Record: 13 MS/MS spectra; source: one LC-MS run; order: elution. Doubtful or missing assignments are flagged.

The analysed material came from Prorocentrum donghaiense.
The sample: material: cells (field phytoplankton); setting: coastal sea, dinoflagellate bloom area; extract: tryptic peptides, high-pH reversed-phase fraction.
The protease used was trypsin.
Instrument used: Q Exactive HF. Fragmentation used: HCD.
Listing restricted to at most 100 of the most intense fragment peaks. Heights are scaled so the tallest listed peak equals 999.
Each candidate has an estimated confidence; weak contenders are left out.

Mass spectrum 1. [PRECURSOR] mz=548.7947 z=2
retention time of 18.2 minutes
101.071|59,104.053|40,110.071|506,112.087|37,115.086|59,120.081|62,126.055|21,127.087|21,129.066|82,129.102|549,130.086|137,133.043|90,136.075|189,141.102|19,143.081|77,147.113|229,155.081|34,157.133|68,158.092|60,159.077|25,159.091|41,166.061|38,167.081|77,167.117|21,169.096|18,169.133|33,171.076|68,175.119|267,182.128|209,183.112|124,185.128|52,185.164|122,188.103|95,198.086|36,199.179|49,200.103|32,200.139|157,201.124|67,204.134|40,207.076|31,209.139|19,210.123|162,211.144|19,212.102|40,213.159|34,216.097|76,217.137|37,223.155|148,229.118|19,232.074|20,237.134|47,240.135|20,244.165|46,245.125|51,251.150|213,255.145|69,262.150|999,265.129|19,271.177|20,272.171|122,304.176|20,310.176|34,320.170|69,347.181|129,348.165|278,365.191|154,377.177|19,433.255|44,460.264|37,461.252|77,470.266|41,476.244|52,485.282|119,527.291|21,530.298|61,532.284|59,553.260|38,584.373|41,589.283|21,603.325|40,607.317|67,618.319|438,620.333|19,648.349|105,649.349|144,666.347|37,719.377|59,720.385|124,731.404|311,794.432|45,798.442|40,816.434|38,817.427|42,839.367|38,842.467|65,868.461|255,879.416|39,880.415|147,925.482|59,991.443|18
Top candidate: QVHLAAVDSR at M+1
Est. probability: 90%
Intensity explained: 50%
Protein match: Uncharacterized protein (PCOR1329_LOCUS31940, A0ABN9SRE8)
Location: 144-153
Fragment annotation: {"101.071": "a1", "110.071": "immonium H", "112.087": "immonium R-NH3", "115.086": "internal-AA-CO", "143.081": "internal-AA", "157.133": "internal-LA-CO", "158.092": "y1-NH3", "175.119": "y1", "185.128": "internal-LA", "200.139": "a2", "209.139": "internal-VH-CO", "210.123": "b2-H2O", "223.155": "internal-HL-CO", "237.134": "internal-VH", "245.125": "y2-NH3", "251.150": "internal-HL", "262.150": "y2", "347.181": "b3-H2O", "348.165": "b3-NH3", "365.191": "b3", "377.177": "y3", "460.264": "b4-H2O", "476.244": "y4", "532.284": "b5-NH3", "603.325": "b6-NH3", "618.319": "y6", "731.404": "y7", "816.434": "b8-H2O", "868.461": "y8"}

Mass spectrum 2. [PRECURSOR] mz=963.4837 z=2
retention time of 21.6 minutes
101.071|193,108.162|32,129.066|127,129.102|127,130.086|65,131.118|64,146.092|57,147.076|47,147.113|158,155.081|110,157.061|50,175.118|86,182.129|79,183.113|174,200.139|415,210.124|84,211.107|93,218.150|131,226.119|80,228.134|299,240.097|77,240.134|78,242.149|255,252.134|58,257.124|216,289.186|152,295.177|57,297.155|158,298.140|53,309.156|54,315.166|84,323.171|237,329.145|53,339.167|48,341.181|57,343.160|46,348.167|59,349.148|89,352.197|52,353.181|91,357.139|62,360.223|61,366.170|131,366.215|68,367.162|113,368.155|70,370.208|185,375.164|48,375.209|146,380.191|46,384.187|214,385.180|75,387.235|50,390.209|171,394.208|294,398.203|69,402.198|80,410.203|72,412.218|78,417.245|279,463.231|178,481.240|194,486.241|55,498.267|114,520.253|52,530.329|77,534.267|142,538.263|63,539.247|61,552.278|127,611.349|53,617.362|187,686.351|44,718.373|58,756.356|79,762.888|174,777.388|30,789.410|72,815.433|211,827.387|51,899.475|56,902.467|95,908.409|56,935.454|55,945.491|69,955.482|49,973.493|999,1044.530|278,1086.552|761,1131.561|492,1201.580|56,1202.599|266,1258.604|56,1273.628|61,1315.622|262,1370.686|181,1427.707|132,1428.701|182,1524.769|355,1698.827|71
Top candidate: QVSSPGPAASAPSGDSIGAAAK
Est. probability: 99%
Error: +2.0 ppm
Intensity explained: 61%
Protein match: Peridinin-chlorophyll a-binding protein (PCP, A0A2U8YM09)
Location: 203-224
Termini: one end was not made by the enzyme
Fragment annotation: {"101.071": "a1", "129.066": "internal-GA", "129.102": "y1-H2O", "130.086": "y1-NH3", "147.113": "y1", "155.081": "internal-PG", "200.139": "a2", "210.124": "b2-H2O", "211.107": "b2-NH3", "218.150": "y2", "226.119": "internal-GPA", "228.134": "b2", "240.134": "internal-PAA", "242.149": "internal-IGA", "252.134": "internal-PGP", "289.186": "y3", "297.155": "b3-H2O", "298.140": "b3-NH3", "315.166": "b3", "323.171": "internal-PGPA", "329.145": "internal-SSPG", "339.167": "internal-SPGP", "343.160": "internal-SAPS", "357.139": "internal-PSGD", "360.223": "y4", "384.187": "b4-H2O", "394.208": "internal-PGPAA", "398.203": "internal-PAASA", "402.198": "b4", "417.245": "y5", "481.240": "b5-H2O", "530.329": "y6", "538.263": "b6-H2O", "539.247": "b6-NH3", "617.362": "y7", "762.888": "y18²⁺", "777.388": "b9-H2O", "789.410": "y9", "935.454": "b11-H2O", "955.482": "y11-H2O", "973.493": "y11", "1044.530": "y12", "1131.561": "y13", "1202.599": "y14", "1273.628": "y15", "1370.686": "y16", "1427.707": "y17", "1428.701": "y17 iso1", "1524.769": "y18", "1698.827": "y20"}

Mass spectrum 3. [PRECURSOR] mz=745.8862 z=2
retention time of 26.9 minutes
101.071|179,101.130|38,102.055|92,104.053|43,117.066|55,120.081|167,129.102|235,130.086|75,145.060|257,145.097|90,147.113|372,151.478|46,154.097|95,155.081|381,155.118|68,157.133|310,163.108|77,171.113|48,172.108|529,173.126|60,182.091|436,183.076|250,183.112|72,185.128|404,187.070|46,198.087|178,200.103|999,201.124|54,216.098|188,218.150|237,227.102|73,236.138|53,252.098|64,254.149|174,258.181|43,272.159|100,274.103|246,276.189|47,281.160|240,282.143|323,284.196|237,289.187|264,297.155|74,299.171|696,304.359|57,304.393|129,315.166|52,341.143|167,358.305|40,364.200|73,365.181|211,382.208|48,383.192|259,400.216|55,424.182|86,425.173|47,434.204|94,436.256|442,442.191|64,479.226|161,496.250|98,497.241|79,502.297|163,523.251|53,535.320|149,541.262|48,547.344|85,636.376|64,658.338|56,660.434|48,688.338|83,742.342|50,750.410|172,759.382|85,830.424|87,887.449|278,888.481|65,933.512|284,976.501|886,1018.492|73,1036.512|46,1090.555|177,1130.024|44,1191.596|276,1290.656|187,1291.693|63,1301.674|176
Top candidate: QAVTNPENTVFAAK at M+1
Est. probability: 99%
Intensity explained: 62%
Fragment annotation: {"101.071": "a1", "102.055": "immonium E", "120.081": "immonium F", "129.102": "y1-H2O", "130.086": "y1-NH3", "147.113": "y1", "171.113": "internal-AV", "172.108": "a2", "182.091": "b2-H2O", "183.076": "b2-NH3", "198.087": "internal-TN-H2O", "200.103": "b2", "201.124": "y2-NH3", "216.098": "internal-TN", "218.150": "y2", "227.102": "internal-PE", "272.159": "y3-NH3", "281.160": "b3-H2O", "282.143": "b3-NH3", "289.187": "y3", "297.155": "internal-VTN-H2O", "299.171": "b3", "315.166": "internal-VTN", "341.143": "internal-NPE", "382.208": "b4-H2O", "383.192": "b4-NH3", "400.216": "b4", "436.256": "y4", "442.191": "internal-TNPE", "496.250": "b5-H2O", "497.241": "b5-NH3", "535.320": "y5", "541.262": "internal-PENTV", "636.376": "y6", "750.410": "y7", "976.501": "y9", "1036.512": "b10-H2O", "1090.555": "y10", "1191.596": "y11", "1290.656": "y12"}

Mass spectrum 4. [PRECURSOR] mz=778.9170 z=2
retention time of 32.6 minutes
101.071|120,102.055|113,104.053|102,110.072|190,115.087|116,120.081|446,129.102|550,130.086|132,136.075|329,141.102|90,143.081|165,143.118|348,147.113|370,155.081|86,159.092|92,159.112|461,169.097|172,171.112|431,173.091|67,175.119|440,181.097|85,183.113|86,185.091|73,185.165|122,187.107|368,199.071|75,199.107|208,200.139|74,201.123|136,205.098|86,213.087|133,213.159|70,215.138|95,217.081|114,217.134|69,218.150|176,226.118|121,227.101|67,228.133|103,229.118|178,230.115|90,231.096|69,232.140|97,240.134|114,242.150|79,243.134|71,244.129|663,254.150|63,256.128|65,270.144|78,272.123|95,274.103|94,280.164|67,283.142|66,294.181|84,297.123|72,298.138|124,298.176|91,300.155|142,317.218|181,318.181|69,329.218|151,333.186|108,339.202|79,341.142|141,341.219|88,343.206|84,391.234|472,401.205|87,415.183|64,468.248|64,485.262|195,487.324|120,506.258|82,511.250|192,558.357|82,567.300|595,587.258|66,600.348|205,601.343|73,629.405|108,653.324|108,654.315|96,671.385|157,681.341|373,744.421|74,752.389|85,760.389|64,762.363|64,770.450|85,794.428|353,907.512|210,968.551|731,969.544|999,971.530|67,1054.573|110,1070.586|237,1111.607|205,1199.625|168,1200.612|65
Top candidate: SVGLETPQDAAGIVAK at M+1
Est. probability: 99%
Intensity explained: 35%
Protein match: PCI domain-containing protein (PCOR1329_LOCUS39588, A0ABN9TJ16)
Location: 349-364
Fragment annotation: {"101.071": "immonium Q", "102.055": "immonium E", "129.102": "y1-H2O", "130.086": "y1-NH3", "147.113": "y1", "159.112": "a2", "169.097": "b2-H2O", "187.107": "b2", "200.139": "y2-H2O", "201.123": "y2-NH3", "218.150": "y2", "226.118": "b3-H2O", "242.150": "internal-AGI", "244.129": "b3", "300.155": "internal-GLE", "317.218": "y3", "339.202": "b4-H2O", "341.142": "internal-PQD", "341.219": "internal-AGIV", "401.205": "internal-GLET", "468.248": "b5-H2O", "487.324": "y5", "558.357": "y6", "744.421": "y8", "969.544": "y10", "1070.586": "y11", "1199.625": "y12"}

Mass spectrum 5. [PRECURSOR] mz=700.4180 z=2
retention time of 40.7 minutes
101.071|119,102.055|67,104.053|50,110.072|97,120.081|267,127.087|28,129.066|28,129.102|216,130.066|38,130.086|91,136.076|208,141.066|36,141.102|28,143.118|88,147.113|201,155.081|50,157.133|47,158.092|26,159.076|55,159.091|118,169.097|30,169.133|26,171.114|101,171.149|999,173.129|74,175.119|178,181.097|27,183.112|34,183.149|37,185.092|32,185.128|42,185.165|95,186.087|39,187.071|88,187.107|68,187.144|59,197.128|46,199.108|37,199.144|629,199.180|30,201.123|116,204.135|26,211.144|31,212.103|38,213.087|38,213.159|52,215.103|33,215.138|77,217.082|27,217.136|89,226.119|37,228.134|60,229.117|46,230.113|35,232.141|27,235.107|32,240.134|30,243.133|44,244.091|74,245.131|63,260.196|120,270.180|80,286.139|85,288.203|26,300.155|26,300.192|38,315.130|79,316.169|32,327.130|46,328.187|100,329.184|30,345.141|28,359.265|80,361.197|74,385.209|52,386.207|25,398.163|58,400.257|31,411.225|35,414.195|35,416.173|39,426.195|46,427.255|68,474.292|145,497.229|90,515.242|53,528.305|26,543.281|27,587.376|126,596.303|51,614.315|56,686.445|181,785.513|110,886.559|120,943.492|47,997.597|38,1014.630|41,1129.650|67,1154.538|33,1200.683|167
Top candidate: VVADQTVVIDVLK at M+1
Est. probability: 99%
Intensity explained: 64%
Fragment annotation: {"101.071": "immonium Q", "129.102": "y1-H2O", "130.086": "y1-NH3", "143.118": "internal-VA-CO", "147.113": "y1", "159.076": "internal-AD-CO", "171.114": "internal-VA", "171.149": "a2", "173.129": "internal-TV-CO", "183.112": "internal-TV-H2O", "185.165": "internal-VI-CO", "187.071": "internal-AD", "187.107": "internal-DV-CO", "199.144": "b2", "201.123": "internal-TV", "212.103": "internal-QT-H2O", "213.159": "internal-VI", "215.103": "internal-DV", "229.117": "internal-ID", "230.113": "internal-QT", "244.091": "internal-DQ", "260.196": "y2", "270.180": "b3", "286.139": "internal-VAD", "300.192": "internal-TVV", "315.130": "internal-ADQ", "327.130": "internal-DQT-H2O", "328.187": "internal-VID", "329.184": "internal-QTV", "345.141": "internal-DQT", "359.265": "y3", "385.209": "b4", "414.195": "internal-VADQ", "427.255": "internal-VVID", "474.292": "y4", "587.376": "y5", "596.303": "b6-H2O", "614.315": "b6", "686.445": "y6", "785.513": "y7", "886.559": "y8", "997.597": "y9-NH3", "1129.650": "y10", "1200.683": "y11"}

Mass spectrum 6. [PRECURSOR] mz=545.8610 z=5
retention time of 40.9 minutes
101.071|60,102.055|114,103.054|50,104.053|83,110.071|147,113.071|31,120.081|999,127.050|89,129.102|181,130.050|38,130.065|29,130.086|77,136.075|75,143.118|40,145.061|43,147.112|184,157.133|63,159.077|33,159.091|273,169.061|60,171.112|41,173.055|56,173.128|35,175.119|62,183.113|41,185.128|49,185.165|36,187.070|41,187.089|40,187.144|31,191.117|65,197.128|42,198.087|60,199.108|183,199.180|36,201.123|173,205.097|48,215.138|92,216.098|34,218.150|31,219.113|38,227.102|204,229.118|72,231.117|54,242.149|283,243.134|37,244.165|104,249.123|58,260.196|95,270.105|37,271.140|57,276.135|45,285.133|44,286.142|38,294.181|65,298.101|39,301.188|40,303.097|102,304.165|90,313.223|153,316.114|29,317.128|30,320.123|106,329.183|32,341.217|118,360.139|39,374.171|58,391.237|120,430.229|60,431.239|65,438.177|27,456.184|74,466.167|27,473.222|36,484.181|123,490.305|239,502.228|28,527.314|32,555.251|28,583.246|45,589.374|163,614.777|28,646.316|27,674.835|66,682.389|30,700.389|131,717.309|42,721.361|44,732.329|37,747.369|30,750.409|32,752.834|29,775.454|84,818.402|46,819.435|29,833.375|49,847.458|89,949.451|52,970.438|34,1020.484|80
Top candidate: KVLTEEFPEFAGMQFHTADDHFK at M+1
Est. probability: 98%
Intensity explained: 34%
Protein match: Tudor-knot domain-containing protein (PCOR1329_LOCUS38817, A0ABN9TGN2)
Location: 618-640
Fragment annotation: {"101.071": "immonium Q", "102.055": "immonium E", "104.053": "immonium M", "110.071": "immonium H", "120.081": "immonium F", "129.102": "y1-H2O", "130.086": "y1-NH3", "147.112": "y1", "276.135": "internal-FAG", "294.181": "y2", "317.128": "internal-GMQ", "360.139": "internal-TEE", "374.171": "internal-EFP", "431.239": "y3", "473.222": "internal-LTEE", "502.228": "y13³⁺", "614.777": "y10-NH3²⁺", "674.835": "b12²⁺", "700.389": "b6", "717.309": "y12²⁺", "732.329": "y6", "752.834": "y13²⁺", "833.375": "y7", "847.458": "b7", "970.438": "y8"}

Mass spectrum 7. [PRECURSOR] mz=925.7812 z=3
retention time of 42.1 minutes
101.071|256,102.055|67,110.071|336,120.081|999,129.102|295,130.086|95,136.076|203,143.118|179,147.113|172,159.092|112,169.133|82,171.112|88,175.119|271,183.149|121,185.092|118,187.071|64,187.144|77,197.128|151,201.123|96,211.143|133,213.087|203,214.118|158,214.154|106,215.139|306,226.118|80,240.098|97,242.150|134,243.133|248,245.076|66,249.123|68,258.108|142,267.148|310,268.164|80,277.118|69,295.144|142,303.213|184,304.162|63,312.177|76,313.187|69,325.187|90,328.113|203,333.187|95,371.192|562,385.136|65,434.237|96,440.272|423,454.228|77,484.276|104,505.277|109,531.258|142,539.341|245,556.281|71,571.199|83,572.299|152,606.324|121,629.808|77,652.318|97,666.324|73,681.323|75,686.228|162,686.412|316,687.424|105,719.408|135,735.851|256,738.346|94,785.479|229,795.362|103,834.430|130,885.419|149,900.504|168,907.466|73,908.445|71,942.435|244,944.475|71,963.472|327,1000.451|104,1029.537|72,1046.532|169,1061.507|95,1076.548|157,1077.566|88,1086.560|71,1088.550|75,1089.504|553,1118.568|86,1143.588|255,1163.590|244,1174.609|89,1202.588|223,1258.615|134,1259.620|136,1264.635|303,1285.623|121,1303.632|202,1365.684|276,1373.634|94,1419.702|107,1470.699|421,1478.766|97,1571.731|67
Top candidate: FFEDKGFGFITPEDGGEDVFVHRK at M+2
Est. probability: 99%
Intensity explained: 30%
Fragment annotation: {"102.055": "immonium E", "110.071": "immonium H", "120.081": "immonium F", "129.102": "y1-H2O", "130.086": "y1-NH3", "147.113": "y1", "267.148": "a2", "295.144": "b2", "303.213": "y2", "440.272": "y3", "539.341": "y4", "572.299": "y10²⁺", "629.808": "y11²⁺", "686.412": "y5", "785.479": "y6", "900.504": "y7", "1029.537": "y8", "1086.560": "y9", "1143.588": "y10", "1258.615": "y11", "1259.620": "y11 iso1"}

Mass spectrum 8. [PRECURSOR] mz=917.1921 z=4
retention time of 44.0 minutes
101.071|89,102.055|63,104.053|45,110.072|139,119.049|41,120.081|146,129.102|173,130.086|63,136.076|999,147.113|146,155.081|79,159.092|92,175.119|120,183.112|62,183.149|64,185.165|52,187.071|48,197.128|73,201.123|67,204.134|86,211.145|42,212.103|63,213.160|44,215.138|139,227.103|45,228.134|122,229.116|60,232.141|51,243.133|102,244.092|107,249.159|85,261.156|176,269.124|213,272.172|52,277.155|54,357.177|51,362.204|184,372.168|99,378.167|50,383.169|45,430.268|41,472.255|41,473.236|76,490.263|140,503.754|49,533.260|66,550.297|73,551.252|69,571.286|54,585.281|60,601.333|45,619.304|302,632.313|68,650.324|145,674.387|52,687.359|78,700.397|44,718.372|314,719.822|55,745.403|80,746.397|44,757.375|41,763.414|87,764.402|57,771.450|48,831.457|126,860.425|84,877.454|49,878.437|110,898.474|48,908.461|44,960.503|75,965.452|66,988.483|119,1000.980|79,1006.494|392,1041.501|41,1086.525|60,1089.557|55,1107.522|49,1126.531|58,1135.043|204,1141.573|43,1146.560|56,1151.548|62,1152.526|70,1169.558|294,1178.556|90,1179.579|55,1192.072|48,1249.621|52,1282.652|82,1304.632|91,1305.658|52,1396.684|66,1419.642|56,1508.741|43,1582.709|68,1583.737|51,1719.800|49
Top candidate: ELNGHVLDQYLNPGNPLAHYDGTGEEIVEQTGGK at M+1
Est. probability: 98%
Intensity explained: 78%
Fragment annotation: {"101.071": "immonium Q", "102.055": "a1", "110.072": "immonium H", "129.102": "y1-H2O", "130.086": "y1-NH3", "136.076": "immonium Y", "147.113": "y1", "155.081": "internal-PG", "183.149": "internal-PL-CO", "185.165": "internal-VL-CO", "187.071": "internal-GE", "201.123": "internal-LD-CO", "204.134": "y2", "211.145": "internal-PL", "212.103": "internal-NP", "213.160": "internal-VL", "215.138": "a2", "228.134": "internal-LN", "229.116": "internal-LD", "243.133": "b2", "244.092": "internal-DQ", "249.159": "internal-YL-CO", "261.156": "y3", "269.124": "internal-NPG", "277.155": "internal-YL", "357.177": "b3", "362.204": "y4", "372.168": "internal-AHY", "383.169": "internal-NPGN", "472.255": "y5-H2O", "473.236": "y5-NH3", "490.263": "y5", "503.754": "b9²⁺", "550.297": "internal-PGNPLA", "551.252": "b5", "585.281": "b10²⁺", "619.304": "y6", "632.313": "b6-H2O", "650.324": "b6", "718.372": "y7", "745.403": "b7-H2O", "763.414": "b7", "831.457": "y8", "860.425": "b8-H2O", "878.437": "b8", "960.503": "y9", "988.483": "b9-H2O", "1000.980": "y19²⁺", "1006.494": "b9", "1086.525": "y21²⁺", "1126.531": "y22-NH3²⁺", "1135.043": "y22²⁺", "1146.560": "y11", "1151.548": "b10-H2O", "1152.526": "b10-NH3", "1169.558": "b10", "1192.072": "y23²⁺", "1282.652": "b11", "1304.632": "y13", "1396.684": "b12", "1419.642": "y14", "1582.709": "y15", "1719.800": "y16"}

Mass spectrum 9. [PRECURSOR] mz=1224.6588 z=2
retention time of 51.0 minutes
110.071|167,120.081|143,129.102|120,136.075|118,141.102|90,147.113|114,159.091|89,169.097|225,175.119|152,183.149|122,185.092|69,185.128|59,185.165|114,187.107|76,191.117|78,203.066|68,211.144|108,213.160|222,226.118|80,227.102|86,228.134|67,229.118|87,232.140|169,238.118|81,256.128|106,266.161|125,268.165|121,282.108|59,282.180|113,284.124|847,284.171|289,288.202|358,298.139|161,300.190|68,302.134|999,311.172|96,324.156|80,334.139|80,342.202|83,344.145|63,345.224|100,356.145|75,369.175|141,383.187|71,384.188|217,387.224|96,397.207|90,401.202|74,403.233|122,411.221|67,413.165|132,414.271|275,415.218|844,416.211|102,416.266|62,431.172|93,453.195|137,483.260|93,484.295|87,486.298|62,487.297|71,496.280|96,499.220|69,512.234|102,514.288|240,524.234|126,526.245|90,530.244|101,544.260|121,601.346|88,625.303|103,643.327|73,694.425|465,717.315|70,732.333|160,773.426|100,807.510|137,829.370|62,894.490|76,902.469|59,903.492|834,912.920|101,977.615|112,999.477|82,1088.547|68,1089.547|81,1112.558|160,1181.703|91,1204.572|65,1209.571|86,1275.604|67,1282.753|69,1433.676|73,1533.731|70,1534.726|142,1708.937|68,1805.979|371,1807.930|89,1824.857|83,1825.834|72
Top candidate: unidentified

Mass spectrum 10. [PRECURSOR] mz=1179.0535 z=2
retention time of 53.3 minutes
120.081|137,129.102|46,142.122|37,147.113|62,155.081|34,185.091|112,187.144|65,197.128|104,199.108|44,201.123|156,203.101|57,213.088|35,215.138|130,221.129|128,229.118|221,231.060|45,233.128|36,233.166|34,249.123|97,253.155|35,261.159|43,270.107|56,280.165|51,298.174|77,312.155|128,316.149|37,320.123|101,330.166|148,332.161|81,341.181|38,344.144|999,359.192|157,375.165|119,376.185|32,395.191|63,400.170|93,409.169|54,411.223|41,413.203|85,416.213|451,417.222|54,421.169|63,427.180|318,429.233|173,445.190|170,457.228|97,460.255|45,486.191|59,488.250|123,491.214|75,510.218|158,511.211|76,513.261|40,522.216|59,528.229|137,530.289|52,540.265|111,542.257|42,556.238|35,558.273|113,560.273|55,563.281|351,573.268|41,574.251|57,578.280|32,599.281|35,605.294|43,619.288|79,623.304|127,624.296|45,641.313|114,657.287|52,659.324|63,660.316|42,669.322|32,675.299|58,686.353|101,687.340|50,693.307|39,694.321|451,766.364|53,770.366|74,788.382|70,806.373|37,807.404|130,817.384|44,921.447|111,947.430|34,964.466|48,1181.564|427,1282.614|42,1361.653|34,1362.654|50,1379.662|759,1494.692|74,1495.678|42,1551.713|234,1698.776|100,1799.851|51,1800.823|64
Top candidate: none found

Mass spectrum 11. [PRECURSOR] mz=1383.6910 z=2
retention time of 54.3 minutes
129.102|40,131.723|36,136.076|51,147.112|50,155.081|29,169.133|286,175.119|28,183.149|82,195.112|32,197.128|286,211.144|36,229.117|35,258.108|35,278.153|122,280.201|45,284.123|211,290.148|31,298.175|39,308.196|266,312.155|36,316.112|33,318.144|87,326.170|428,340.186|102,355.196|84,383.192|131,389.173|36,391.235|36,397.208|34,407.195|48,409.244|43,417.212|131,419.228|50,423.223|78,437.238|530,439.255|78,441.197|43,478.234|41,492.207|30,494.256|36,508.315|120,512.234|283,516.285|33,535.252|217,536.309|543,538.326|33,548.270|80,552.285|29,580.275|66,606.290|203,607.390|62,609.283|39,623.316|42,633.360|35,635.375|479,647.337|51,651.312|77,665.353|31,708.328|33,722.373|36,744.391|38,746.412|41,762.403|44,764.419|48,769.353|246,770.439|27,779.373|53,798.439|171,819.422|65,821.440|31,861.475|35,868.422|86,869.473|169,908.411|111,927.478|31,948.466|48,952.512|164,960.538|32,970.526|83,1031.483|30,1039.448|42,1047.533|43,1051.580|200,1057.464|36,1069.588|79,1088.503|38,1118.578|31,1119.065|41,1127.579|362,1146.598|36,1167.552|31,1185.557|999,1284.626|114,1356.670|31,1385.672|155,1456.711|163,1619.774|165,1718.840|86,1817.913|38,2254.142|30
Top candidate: ADPVEPPIEVVYATVPGYVYAGAEMK at M+1
Est. probability: 99%
Intensity explained: 69%
Protein match: Peptidylprolyl isomerase (PCOR1329_LOCUS51713, A0ABN9UWE8)
Location: 170-195
Fragment annotation: {"129.102": "y1-H2O", "136.076": "immonium Y", "147.112": "y1", "258.108": "internal-GAE", "278.153": "y2", "284.123": "b3", "298.175": "internal-TVP", "308.196": "internal-PPI", "312.155": "internal-DPV", "318.144": "internal-PGY", "326.170": "internal-PVE", "340.186": "internal-PIE", "355.196": "a4", "383.192": "b4", "407.195": "y3", "417.212": "internal-VPGY", "423.223": "internal-PVEP", "437.238": "internal-EPPI", "439.255": "internal-PIEV", "441.197": "internal-DPVE", "478.234": "y4", "512.234": "b5", "535.252": "y5", "536.309": "internal-PPIEV", "580.275": "internal-PGYVY", "606.290": "y6", "609.283": "b6", "633.360": "internal-PVEPPI", "635.375": "internal-PPIEVV", "651.312": "internal-PGYVYA", "769.353": "y7", "819.422": "b8", "868.422": "y8", "948.466": "b9", "1031.483": "y9", "1047.533": "b10", "1088.503": "y10", "1118.578": "y21-H2O²⁺", "1119.065": "y21-NH3²⁺", "1127.579": "y21²⁺", "1146.598": "b11", "1167.552": "y11-H2O", "1185.557": "y11", "1284.626": "y12", "1385.672": "y13", "1456.711": "y14", "1619.774": "y15", "1718.840": "y16", "1817.913": "y17", "2254.142": "y21"}

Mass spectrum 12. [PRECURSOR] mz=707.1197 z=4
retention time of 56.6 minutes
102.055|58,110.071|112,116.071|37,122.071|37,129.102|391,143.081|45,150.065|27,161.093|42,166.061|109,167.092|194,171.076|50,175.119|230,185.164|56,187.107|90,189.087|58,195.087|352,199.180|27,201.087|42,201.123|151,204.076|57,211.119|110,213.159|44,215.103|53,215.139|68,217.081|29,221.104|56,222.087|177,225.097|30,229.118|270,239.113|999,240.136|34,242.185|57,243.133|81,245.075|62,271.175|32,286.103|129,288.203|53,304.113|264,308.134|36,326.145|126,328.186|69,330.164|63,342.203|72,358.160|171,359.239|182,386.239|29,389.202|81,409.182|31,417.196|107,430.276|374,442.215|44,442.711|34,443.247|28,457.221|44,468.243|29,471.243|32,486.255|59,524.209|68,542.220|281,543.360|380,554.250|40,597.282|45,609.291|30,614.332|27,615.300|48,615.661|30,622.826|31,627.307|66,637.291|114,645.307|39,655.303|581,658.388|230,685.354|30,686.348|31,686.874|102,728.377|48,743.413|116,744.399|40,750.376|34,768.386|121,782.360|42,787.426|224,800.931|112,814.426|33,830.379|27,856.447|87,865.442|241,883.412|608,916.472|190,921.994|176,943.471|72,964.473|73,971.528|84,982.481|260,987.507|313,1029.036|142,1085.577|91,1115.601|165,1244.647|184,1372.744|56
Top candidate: THSSDILDLLEDLKEKAEEDLAALR at M+1
Est. probability: 99%
Intensity explained: 54%
Protein match: EF-hand domain-containing protein (PCOR1329_LOCUS14376, A0ABN9QUT7)
Location: 257-281
Fragment annotation: {"102.055": "immonium E", "110.071": "immonium H", "143.081": "internal-AA", "175.119": "y1", "201.087": "internal-AE", "201.123": "internal-DI-CO", "211.119": "a2", "215.139": "internal-LE-CO", "217.081": "internal-ED-CO", "221.104": "b2-H2O", "225.097": "internal-HS", "229.118": "internal-DI", "239.113": "b2", "242.185": "internal-LK", "243.133": "internal-LE", "245.075": "internal-ED", "271.175": "y2-NH3", "288.203": "y2", "308.134": "b3-H2O", "326.145": "b3", "342.203": "internal-DIL", "358.160": "internal-LED", "359.239": "y3", "386.239": "internal-KEK", "430.276": "y4", "471.243": "internal-DLLE", "486.255": "internal-EDLK", "543.360": "y5", "622.826": "y11²⁺", "658.388": "y6", "686.874": "y12²⁺", "743.413": "y13²⁺", "787.426": "y7", "800.931": "y14²⁺", "856.447": "y15-H2O²⁺", "865.442": "y15²⁺", "916.472": "y8", "921.994": "y16²⁺", "964.473": "b9-H2O", "982.481": "b9", "987.507": "y9", "1115.601": "y10", "1244.647": "y11", "1372.744": "y12"}

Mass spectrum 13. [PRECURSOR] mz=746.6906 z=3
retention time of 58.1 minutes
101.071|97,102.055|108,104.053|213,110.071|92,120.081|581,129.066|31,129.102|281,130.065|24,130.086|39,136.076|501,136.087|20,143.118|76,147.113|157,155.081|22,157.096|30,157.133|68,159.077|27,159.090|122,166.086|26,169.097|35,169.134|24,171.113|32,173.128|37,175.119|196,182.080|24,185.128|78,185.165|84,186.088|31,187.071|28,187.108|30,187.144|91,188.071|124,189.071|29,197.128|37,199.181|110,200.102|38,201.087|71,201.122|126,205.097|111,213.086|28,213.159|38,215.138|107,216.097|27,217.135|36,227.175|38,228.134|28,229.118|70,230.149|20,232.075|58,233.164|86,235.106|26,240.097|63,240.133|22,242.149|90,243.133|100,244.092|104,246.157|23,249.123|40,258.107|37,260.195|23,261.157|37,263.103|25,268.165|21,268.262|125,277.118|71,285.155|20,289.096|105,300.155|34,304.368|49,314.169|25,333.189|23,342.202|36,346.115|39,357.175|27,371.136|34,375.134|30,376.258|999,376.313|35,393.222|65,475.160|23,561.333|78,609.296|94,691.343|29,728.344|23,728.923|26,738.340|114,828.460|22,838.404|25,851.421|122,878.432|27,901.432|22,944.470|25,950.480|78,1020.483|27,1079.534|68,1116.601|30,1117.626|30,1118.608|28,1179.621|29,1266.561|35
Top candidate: [Carbamyl]-GMGGEAGGVVGMLEVIETDFAR
Est. probability: 90%
Error: +1.9 ppm
Intensity explained: 29%
Fragment annotation: {"102.055": "immonium E", "104.053": "immonium M", "120.081": "immonium F", "175.119": "y1", "186.088": "internal-AGG", "232.075": "b2", "240.097": "internal-GEA-H2O", "244.092": "internal-GGE", "246.157": "y2", "258.107": "internal-GEA", "285.155": "internal-AGGV", "289.096": "b3", "342.202": "internal-LEV", "346.115": "b4", "375.134": "internal-MGGE", "393.222": "y3", "475.160": "b5", "609.296": "y5", "738.340": "y6", "851.421": "y7", "950.480": "y8", "1079.534": "y9"}